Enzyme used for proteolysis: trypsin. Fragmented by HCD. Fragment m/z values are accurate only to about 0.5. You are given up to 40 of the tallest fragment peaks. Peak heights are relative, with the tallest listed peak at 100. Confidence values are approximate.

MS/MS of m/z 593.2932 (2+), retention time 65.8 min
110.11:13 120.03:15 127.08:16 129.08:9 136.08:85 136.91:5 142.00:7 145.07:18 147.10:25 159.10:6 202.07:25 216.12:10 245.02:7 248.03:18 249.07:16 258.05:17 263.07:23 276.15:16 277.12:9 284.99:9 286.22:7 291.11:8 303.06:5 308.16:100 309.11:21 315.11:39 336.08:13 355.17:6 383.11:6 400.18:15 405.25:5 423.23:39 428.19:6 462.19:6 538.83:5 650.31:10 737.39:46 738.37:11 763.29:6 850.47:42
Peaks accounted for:
F immonium 120.03
y1-H2O 129.08
Y immonium 136.08
a1 145.07
y1 147.10
y2-H2O 258.05
y2 276.15
a2 308.16
b2 336.08
y3-H2O 405.25
y3 423.23
y5 or b5 650.31
y6 737.39
y6 M+1 738.37
b6 763.29
y7 850.47
Call: [+57.0215]-DYLSNIFEK [50%]; alternatively D[+57.0215]YLSNIFEK [20%]; alternatively anything else [30%]